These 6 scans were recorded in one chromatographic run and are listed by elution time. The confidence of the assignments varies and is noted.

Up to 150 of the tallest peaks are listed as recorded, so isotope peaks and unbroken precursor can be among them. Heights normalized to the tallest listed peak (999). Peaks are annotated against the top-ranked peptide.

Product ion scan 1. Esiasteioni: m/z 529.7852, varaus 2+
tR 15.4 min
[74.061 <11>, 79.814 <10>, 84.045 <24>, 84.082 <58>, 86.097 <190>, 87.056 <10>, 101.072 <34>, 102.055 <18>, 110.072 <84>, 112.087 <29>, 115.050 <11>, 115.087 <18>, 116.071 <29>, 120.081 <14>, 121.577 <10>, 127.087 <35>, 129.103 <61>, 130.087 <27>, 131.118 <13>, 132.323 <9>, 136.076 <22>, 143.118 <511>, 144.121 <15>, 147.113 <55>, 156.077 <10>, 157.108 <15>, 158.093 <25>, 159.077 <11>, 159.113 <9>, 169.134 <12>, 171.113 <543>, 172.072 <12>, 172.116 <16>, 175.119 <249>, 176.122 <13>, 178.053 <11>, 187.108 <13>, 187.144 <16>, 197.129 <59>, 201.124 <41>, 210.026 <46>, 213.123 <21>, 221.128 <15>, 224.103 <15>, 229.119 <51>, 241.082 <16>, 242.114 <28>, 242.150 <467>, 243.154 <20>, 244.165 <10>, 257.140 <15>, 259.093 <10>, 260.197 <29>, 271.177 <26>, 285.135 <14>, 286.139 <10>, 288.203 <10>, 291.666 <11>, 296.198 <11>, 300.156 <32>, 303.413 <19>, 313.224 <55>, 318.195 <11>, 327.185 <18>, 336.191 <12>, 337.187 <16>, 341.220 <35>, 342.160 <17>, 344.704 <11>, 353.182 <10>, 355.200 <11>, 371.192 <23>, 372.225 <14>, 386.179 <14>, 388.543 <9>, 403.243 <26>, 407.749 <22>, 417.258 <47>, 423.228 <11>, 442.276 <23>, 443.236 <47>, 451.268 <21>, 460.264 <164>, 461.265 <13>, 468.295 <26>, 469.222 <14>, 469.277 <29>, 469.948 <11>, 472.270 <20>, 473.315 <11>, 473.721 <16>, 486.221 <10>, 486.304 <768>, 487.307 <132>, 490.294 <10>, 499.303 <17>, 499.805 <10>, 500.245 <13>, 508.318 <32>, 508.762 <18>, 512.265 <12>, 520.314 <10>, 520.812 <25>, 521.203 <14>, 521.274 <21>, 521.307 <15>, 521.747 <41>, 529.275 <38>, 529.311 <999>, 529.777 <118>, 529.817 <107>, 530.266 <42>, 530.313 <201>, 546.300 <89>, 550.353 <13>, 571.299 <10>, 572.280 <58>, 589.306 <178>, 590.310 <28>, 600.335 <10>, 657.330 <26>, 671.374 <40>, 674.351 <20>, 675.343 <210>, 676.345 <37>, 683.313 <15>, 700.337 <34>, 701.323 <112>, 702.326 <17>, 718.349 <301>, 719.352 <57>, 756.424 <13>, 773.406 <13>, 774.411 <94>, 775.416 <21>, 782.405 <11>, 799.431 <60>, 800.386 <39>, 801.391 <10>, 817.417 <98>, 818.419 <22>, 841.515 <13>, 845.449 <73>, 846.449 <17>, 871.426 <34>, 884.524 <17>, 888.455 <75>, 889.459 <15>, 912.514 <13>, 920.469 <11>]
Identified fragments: b2 171.113 | a2 143.118 | b3 242.150 | y6 718.349 | y1 175.119 | immonium L/I 86.097 | y5 589.306 | y4 460.264 | y6-NH3 701.323 | y7 817.417 | y8 888.455 | y5-NH3 572.280 | y6 iso1 719.352 | a4 313.224 | int VE 229.119 | y4-NH3 443.236 | int VE-CO 201.124 | y7-NH3 800.386 | b4 341.220 | y8-NH3 871.426 | y6-H2O 700.337 | int AVE 300.156 | immonium R-NH3 112.087 | y5 iso1 590.310 | y3 403.243 | y1-NH3 158.093 | immonium E-H2O 84.045 | y7 iso1 818.419 | precursor-NH3^2+ 521.274 | b3 iso1 243.154 | immonium E 102.055 | y6-NH3 iso1 702.326 | b2 iso1 172.116 | int EE-H2O 241.082 | y8 iso1 889.459 | a2 iso1 144.121 | y1-H2O 157.108 | y4 iso1 461.265 | y1 iso1 176.122 | int GG 115.050 | y5-H2O 571.299 | int GG-CO 87.056 | int EE 259.093 | y7-NH3 iso1 801.391
Candidate: GLAVEEGGK(carb)R - 0.90
Explained intensity: 44%
Bond coverage: 7 of 9

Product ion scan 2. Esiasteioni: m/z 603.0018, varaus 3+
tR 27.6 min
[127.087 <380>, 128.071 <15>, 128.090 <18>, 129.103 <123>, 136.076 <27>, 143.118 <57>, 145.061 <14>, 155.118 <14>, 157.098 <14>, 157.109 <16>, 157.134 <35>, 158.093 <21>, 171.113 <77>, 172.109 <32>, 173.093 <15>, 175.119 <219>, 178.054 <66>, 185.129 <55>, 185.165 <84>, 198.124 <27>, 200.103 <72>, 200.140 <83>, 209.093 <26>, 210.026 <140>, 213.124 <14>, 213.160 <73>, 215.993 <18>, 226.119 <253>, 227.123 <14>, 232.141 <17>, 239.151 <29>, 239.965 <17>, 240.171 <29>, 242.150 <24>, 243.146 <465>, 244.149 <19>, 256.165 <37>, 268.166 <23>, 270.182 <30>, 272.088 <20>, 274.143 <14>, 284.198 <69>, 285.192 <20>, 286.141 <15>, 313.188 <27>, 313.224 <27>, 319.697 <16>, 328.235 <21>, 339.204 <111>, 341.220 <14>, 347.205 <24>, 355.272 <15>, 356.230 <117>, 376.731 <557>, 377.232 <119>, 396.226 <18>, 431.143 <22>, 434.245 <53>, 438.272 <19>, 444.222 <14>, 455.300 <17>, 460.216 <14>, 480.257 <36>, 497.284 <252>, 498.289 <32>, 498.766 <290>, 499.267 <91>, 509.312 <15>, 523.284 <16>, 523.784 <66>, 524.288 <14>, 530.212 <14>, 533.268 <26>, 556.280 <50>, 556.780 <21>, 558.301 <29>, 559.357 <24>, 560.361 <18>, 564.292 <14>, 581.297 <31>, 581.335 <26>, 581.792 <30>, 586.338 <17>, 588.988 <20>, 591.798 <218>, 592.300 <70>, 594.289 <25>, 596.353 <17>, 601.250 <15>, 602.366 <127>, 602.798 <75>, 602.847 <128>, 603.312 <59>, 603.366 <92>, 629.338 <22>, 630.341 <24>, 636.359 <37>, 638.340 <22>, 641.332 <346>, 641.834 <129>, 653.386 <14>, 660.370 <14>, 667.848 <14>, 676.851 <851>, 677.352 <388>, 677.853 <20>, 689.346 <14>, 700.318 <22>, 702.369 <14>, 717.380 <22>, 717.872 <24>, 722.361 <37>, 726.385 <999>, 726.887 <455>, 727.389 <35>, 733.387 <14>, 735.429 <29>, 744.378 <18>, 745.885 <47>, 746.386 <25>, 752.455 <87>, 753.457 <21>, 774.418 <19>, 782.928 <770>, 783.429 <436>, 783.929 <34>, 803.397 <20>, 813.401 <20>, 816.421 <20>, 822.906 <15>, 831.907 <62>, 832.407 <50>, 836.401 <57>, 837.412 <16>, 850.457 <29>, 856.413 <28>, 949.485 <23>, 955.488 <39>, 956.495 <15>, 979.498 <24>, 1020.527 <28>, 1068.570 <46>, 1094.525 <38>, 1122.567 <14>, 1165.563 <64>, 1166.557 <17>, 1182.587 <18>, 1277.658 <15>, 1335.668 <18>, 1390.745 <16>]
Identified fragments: y13^2+ 726.385 | y12^2+ 676.851 | y14^2+ 782.928 | y6^2+ 376.731 | b2 243.146 | y13^2+ iso1 726.887 | y14^2+ iso1 783.429 | y12^2+ iso1 677.352 | y11^2+ 641.332 | y8^2+ 498.766 | b2-NH3 226.119 | y4 497.284 | y1 175.119 | y10^2+ 591.798 | y11^2+ iso1 641.834 | y6^2+ iso1 377.232 | b3 356.230 | b3-NH3 339.204 | y8^2+ iso1 499.267 | y6 752.455 | int IV-CO 185.165 | int VA 171.113 | int IV 213.160 | y10^2+ iso1 592.300 | int IVA 284.198 | y10-NH3 1165.563 | int VA-CO 143.118 | y7^2+ 434.245 | y9^2+ 556.280 | y9-NH3 1094.525 | y5-NH3 636.359 | y4-NH3 480.257 | y13^2+ iso2 727.389 | y14^2+ iso2 783.929 | y4 iso1 498.289 | int VAV 270.182 | y6-NH3 735.429 | y7-NH3 850.457 | int AVA 242.150 | y13-NH3^2+ 717.872 | y8-NH3 979.498 | y13-H2O^2+ 717.380 | int ADED 431.143 | a3 328.235 | y9^2+ iso1 556.780 | y1-NH3 158.093 | y6 iso1 753.457 | y12^2+ iso2 677.853 | int K(carb)I 285.192 | b2 iso1 244.149 | y14-NH3^2+ 774.418 | b4-NH3 438.272 | y12-NH3 1335.668 | y10 1182.587 | b4 455.300 | y10-NH3 iso1 1166.557 | y1-H2O 157.109 | b13-NH3 1390.745 | int VAD 286.141 | b5-NH3 509.312 | y12-H2O^2+ 667.848 | int VAVA 341.220 | b2-NH3 iso1 227.123 | y5 653.386
Candidate: AK(carb)IVAVADEDVRPPQR - 0.85
Explained intensity: 73%
Bond coverage: 12 of 15

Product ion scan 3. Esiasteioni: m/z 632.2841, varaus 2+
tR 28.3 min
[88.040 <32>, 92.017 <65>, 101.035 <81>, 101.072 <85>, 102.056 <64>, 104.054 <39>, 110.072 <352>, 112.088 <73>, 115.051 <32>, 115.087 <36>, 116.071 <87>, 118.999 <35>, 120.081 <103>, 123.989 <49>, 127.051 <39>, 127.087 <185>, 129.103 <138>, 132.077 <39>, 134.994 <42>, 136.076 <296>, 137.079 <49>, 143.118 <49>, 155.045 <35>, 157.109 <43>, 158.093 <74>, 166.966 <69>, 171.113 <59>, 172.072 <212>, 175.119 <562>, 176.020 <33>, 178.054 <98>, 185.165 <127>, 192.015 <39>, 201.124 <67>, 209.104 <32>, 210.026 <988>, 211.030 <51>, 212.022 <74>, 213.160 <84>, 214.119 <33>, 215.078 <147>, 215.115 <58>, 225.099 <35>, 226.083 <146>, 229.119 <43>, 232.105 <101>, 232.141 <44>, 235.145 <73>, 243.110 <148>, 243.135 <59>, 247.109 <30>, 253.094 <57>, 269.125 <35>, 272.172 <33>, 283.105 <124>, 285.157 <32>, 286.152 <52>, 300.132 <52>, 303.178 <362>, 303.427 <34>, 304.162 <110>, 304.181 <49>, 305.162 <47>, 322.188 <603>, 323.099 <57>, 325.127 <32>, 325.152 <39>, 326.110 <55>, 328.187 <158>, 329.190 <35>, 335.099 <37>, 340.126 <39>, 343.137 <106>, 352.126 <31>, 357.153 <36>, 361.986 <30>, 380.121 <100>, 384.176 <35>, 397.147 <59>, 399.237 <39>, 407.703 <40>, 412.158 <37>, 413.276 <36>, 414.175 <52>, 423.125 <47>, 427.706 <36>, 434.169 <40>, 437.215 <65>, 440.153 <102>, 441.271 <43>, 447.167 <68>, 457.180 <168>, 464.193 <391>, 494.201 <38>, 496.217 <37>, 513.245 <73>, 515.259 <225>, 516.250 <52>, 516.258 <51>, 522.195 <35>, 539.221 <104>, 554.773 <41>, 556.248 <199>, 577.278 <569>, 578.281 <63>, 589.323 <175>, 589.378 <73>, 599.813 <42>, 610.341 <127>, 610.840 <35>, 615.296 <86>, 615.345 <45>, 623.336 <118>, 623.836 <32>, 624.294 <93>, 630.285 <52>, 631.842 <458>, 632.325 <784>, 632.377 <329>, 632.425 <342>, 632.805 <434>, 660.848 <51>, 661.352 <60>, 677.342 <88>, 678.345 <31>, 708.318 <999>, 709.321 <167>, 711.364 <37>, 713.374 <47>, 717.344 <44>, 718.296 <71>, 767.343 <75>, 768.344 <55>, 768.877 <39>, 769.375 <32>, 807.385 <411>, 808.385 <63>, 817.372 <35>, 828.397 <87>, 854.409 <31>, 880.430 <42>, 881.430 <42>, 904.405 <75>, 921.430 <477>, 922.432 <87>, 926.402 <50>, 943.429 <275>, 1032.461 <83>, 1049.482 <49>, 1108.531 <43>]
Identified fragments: y5 708.318 | y4 577.278 | y1 175.119 | y7 921.430 | y6 807.385 | y3 464.193 | b5 556.248 | b4 457.180 | y5 iso1 709.321 | b2 215.078 | y2 304.162 | b3 343.137 | b5-NH3 539.221 | b4-NH3 440.153 | y7 iso1 922.432 | immonium Q 101.072 | y8-NH3 1032.461 | b1 101.035 | y7-NH3 904.405 | y1-NH3 158.093 | immonium R-NH3 112.088 | y3-NH3 447.167 | immonium E 102.056 | y4 iso1 578.281 | y6 iso1 808.385 | b3-NH3 326.110 | y2-H2O 286.152 | y8 1049.482 | y2 iso1 305.162 | y1-H2O 157.109 | immonium M 104.054 | int NQN 357.153 | b3-H2O 325.127
Candidate: (carb)-GNQNVMLC(cam)ER - 0.80

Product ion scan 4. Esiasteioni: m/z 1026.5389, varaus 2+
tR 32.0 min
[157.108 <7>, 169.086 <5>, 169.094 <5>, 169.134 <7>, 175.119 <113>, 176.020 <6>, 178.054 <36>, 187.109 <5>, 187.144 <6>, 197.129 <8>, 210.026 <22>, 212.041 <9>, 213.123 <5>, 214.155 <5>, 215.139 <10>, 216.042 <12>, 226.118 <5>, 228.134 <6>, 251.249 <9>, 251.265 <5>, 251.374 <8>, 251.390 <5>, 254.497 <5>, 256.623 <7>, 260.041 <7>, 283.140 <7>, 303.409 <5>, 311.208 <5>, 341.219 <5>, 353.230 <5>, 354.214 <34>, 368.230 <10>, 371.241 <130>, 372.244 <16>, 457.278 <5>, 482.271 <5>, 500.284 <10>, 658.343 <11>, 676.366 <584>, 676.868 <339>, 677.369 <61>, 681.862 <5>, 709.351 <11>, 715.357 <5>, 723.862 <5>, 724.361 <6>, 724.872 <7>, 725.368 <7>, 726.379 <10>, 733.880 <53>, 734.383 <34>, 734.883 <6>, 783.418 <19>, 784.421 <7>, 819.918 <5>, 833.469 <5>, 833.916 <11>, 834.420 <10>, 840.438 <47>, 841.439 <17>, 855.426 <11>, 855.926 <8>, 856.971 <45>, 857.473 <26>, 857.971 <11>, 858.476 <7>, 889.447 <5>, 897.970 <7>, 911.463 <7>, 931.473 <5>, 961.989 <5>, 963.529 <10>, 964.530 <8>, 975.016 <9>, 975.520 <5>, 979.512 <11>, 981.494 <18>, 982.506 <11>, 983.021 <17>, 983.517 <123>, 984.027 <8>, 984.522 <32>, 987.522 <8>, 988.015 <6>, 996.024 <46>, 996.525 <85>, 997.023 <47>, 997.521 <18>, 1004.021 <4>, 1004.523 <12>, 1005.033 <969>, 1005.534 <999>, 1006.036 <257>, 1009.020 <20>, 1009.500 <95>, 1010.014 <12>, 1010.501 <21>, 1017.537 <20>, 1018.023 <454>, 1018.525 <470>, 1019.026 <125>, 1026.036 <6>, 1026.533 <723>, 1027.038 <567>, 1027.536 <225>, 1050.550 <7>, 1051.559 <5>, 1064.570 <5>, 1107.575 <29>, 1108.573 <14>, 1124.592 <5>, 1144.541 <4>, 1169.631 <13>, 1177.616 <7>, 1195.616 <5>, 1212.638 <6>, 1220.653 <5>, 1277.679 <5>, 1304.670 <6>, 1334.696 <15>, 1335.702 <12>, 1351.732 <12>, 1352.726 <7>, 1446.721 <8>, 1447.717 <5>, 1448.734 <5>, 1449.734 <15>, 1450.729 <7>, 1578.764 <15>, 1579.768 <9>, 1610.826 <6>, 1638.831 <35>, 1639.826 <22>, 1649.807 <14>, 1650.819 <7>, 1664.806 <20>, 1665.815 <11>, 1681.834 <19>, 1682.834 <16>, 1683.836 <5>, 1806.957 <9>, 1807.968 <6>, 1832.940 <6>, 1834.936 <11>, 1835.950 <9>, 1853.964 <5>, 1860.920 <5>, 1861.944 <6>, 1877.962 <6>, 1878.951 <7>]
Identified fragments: precursor^2+ 1026.533 | y13^2+ 676.366 | precursor^2+ iso1 1027.038 | precursor-NH3^2+ iso1 1018.525 | precursor-NH3^2+ 1018.023 | y13^2+ iso1 676.868 | precursor^2+ iso2 1027.536 | y3 371.241 | precursor-NH3^2+ iso2 1019.026 | y1 175.119 | y13^2+ iso2 677.369 | y14^2+ 733.880 | y7 840.438 | y3-NH3 354.214 | y14^2+ iso1 734.383 | y10-NH3 1107.575 | precursor-H2O^2+ 1017.537 | b16-NH3 1664.806 | y6 783.418 | b16 1681.834 | y7 iso1 841.439 | b16 iso1 1682.834 | y3 iso1 372.244 | y13-NH3 1334.696 | y14-NH3 1449.734 | y15-NH3 1578.764 | y16-NH3 1649.807 | y10-NH3 iso1 1108.573 | y13 1351.732 | y13-NH3 iso1 1335.702 | b16-NH3 iso1 1665.815 | y16^2+ 833.916 | y8-NH3 979.512 | y4 500.284 | b3-H2O 368.230 | y16^2+ iso1 834.420 | b2 215.139 | y15-NH3 iso1 1579.768 | b2-H2O 197.129 | y9-NH3 1050.550 | y1-H2O 157.108 | y14-H2O^2+ 724.872 | y16-NH3 iso1 1650.819 | y13 iso1 1352.726 | y6 iso1 784.421 | y14-NH3 iso1 1450.729 | b18 iso1 1878.951 | y14-H2O^2+ iso1 725.368 | b12 1212.638 | b18 1877.962 | int GGI 228.134 | y14^2+ iso2 734.883 | a2 187.144 | b18-NH3 1860.920 | y4-H2O 482.271 | y10 1124.592 | y12-NH3 1277.679 | y3-H2O 353.230 | b12-NH3 1195.616 | b4 457.278 | b16 iso2 1683.836 | y9-NH3 iso1 1051.559 | y11-NH3 1220.653
Candidate: ITK(carb)AEDGGIGARGPWEPVR - 0.50; alternatively (carb)-ITKAEDGGIGARGPWEPVR - 0.40

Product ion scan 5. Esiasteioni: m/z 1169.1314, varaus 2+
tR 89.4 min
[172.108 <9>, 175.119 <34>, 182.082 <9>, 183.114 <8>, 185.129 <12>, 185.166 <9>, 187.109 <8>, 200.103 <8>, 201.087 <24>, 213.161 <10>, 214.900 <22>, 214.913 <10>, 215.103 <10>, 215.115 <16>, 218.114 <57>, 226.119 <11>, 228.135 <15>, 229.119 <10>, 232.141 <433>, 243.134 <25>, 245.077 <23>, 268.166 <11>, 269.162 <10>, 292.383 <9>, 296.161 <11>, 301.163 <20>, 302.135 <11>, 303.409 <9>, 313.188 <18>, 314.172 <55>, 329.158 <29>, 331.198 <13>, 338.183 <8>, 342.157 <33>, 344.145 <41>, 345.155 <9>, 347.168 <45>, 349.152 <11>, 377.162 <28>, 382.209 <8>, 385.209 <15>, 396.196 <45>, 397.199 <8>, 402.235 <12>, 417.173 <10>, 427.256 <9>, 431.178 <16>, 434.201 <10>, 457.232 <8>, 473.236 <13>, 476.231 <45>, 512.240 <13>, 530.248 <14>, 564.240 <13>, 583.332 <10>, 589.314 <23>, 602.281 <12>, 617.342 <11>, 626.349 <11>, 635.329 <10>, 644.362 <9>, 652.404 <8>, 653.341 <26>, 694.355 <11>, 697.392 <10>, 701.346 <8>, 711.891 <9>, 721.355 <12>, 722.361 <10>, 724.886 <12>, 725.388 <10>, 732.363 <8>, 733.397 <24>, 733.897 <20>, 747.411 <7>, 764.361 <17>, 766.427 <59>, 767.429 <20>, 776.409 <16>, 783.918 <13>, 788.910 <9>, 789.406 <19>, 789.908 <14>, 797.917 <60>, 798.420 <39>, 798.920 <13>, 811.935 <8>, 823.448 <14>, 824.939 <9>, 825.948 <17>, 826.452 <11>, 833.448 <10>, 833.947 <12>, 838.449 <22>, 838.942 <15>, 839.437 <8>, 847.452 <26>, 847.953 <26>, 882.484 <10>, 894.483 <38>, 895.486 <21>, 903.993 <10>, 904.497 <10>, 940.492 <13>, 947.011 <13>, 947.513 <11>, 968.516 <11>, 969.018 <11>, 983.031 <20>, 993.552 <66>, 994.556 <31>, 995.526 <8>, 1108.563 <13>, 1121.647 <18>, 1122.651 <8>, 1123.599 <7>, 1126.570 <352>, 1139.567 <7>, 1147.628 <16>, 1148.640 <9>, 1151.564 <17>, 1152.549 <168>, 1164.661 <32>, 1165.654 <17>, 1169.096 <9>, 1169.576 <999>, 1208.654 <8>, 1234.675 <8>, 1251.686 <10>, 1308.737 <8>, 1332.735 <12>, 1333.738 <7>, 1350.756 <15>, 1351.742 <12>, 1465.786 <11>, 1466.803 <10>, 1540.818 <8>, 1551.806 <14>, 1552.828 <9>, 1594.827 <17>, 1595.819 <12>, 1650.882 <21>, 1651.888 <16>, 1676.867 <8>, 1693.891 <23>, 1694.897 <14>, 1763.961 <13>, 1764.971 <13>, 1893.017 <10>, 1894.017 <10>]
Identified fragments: b10 993.552 | b15^2+ 797.917 | b7 766.427 | y2 218.114 | y3-NH3 314.172 | int VDE 344.145 | b15^2+ iso1 798.420 | b9 894.483 | b3 342.157 | b11 1164.661 | b10 iso1 994.556 | b6 653.341 | b16^2+ iso1 847.953 | b16^2+ 847.452 | y2-NH3 201.087 | b14^2+ 733.397 | b16 1693.891 | b16-H2O^2+ 838.449 | b9 iso1 895.486 | b14^2+ iso1 733.897 | b7 iso1 767.429 | b15-NH3^2+ 789.406 | y3-H2O 313.188 | b15 1594.827 | int SVDE 431.178 | b11-NH3 1147.628 | int GAV 228.135 | b13 1350.756 | y4-NH3 385.209 | b15-NH3^2+ iso1 789.908 | b16 iso1 1694.897 | b8 823.448 | y3 331.198 | int K(carb)SVD 473.236 | b15^2+ iso2 798.920 | b13-H2O 1332.735 | y4 402.235 | b14-NH3^2+ 724.886 | b15 iso1 1595.819 | b18^2+ iso1 969.018 | b12-H2O^2+ 617.342 | b14 1465.786 | b18^2+ 968.516 | int SVD 302.135 | b12^2+ 626.349 | b6-H2O 635.329 | b17^2+ iso1 904.497 | b14-NH3^2+ iso1 725.388 | b17^2+ 903.993 | b12 1251.686 | y6 644.362 | b11-NH3 iso1 1148.640 | b15-H2O^2+ 788.910 | int IEAL 427.256 | int DEVI 457.232 | y2-H2O 200.103 | b16-NH3 1676.867 | b19-NH3^2+ 995.526 | b13-H2O iso1 1333.738
Candidate: FGHPTLIGAVK(carb)SVDEVIEALAQ - 0.90
Explained intensity: 28%
Bond coverage: 16 of 21

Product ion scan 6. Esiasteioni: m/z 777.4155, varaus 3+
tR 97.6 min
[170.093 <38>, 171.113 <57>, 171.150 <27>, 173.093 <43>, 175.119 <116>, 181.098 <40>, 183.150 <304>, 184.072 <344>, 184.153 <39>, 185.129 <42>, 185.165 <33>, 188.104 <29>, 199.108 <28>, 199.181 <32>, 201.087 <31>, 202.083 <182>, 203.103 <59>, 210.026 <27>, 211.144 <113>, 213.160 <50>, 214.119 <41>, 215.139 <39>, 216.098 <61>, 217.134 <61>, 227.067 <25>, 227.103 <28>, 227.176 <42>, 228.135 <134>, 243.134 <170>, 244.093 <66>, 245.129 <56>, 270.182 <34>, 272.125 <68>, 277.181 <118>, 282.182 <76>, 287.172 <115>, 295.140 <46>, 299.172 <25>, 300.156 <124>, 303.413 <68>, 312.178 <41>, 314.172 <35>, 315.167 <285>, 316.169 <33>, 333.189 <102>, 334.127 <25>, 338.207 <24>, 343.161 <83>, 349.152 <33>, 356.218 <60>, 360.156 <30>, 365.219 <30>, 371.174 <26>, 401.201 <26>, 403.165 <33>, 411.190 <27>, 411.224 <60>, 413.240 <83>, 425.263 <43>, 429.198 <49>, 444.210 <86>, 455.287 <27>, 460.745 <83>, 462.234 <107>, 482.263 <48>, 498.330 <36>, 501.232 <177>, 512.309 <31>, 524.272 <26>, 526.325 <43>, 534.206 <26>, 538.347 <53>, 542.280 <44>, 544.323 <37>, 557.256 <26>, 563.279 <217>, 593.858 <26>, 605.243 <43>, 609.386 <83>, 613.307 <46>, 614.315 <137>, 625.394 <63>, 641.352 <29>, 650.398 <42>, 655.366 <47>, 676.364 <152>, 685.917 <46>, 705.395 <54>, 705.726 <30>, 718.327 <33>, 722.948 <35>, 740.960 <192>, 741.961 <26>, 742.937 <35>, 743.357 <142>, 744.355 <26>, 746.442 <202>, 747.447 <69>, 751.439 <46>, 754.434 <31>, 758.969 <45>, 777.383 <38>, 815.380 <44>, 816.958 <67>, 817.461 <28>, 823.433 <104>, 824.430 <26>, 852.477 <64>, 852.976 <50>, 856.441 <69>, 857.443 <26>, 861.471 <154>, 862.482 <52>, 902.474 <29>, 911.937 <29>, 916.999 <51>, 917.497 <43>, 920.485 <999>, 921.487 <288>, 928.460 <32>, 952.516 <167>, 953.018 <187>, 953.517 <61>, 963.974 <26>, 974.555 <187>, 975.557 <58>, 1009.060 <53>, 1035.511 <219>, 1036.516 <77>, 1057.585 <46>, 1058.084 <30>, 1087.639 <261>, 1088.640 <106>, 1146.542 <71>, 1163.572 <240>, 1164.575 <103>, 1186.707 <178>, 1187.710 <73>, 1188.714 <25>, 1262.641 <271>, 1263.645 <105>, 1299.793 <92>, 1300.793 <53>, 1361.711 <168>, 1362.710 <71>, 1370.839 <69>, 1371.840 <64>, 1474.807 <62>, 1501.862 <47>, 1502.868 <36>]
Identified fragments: y8 920.485 | b2-H2O 184.072 | y8 iso1 921.487 | b3 315.167 | y11 1262.641 | y10 1163.572 | y9 1035.511 | y5 563.279 | b2 202.083 | b5 501.232 | int LE 243.134 | y12 1361.711 | y6 676.364 | b7 743.357 | b6 614.315 | int VQ 228.135 | int LEG 300.156 | y1 175.119 | a3 287.172 | y4 462.234 | y11 iso1 1263.645 | y7 823.433 | y10 iso1 1164.575 | y3 333.189 | b4 444.210 | y8^2+ 460.745 | int LEGL 413.240 | int VQD 343.161 | y9 iso1 1036.516 | y10-NH3 1146.542 | y12 iso1 1362.710 | b8 856.441 | int QD 244.093 | int PF-CO 217.134 | int QD-CO 216.098 | int LEL 356.218 | int GL 171.113 | int PF 245.129 | int LV 213.160 | int EGLE 429.198 | int LL 227.176 | int AL 185.129 | int LT 215.139 | int ALE 314.172 | b3 iso1 316.169 | int LV-CO 185.165 | int LL-CO 199.181 | int DPF 360.156 | y8-H2O 902.474 | int ELLV 455.287 | b8 iso1 857.443 | y7 iso1 824.430 | b7 iso1 744.355 | int LEL-H2O 338.207
Candidate: (carb)-SALEGLELLVVQDPFLTETGR - 0.90
Explained intensity: 53%
Bond coverage: 18 of 20

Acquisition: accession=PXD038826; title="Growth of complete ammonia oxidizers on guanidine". The sample was taken from Candidatus Nitrospira inopinata. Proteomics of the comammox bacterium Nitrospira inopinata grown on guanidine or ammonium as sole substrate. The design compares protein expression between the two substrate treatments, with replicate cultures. The digest was prepared with trypsin. Acquisition details: instrument Q Exactive HF, fragmentation HCD.